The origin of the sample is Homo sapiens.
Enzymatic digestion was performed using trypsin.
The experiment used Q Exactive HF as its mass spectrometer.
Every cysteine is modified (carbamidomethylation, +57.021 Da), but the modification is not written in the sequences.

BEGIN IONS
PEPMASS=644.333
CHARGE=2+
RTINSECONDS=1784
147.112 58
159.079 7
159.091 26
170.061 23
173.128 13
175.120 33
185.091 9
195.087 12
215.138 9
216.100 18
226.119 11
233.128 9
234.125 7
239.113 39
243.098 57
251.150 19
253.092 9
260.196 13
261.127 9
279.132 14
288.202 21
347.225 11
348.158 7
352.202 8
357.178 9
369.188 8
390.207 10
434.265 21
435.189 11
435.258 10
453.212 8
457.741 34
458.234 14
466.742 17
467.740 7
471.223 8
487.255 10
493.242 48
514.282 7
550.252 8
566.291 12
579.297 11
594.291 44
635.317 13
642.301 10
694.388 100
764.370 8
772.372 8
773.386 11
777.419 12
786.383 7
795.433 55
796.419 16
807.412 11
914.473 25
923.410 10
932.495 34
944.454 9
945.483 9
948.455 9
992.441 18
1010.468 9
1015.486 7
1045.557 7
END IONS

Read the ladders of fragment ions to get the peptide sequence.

In neutral form, the 2+ precursor at m/z 644.333 has a mass of 1286.651 Da.

Beginning at water plus a proton (19.018), read the y ions from the C-terminus:
y1 147.112: +128.094 = K
y2 260.196: +113.084 = L/I
y3 347.225: +87.029 = S
y4 434.265: +87.040 = S
y6 694.388: +260.123 = a gap, perhaps L/I + M(+15.99), or P + Y
y7 795.433: +101.045 = T
y8 932.495: +137.062 = H
Gap from the last y ion to MH+: 355.16 = a gap of unknown composition

The b series is read from the N-terminus and starts from a proton (1.007):
b2 243.098: +242.091 = a gap, perhaps N + Q
b4 493.242: +250.144 = a gap, perhaps H + L/I
b5 594.291: +101.049 = T

The complement of y 932.495 lies 113.07 from b 243.098: L/I

That gives (242.091 Da)LHT(260.123 Da)SSLK; these steps do not settle the rest. L = Leu or Ile.

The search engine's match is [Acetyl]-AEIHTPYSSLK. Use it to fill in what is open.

242.091: [Acetyl]-AE, 242.090 by calculation
260.123: PY, 260.116 by calculation
The whole peptide comes to 1286.651 Da, against 1286.651 measured.

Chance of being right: 99%
Fragment annotation: 694.388: y6, 147.112: y1, 243.098: b2, 795.433: y7, 493.242: b4, 594.291: b5, 239.113: int. HT, 932.495: y8, 457.741: y8-H2O++, 914.473: y8-H2O, 434.265: y4, 251.150: int. IH, 466.742: y8++, 458.234: y8-NH3++, 635.317: parent-H2O++, 260.196: y2, 566.291: a5, 777.419: y7-H2O, 579.297: y10-NH3++, 435.189: int. PYSS, 347.225: y3, 923.410: b8-H2O, 1010.468: b9-H2O, 471.223: b8++, 1045.557: y9, 514.282: y9-H2O++, 348.158: int. PYS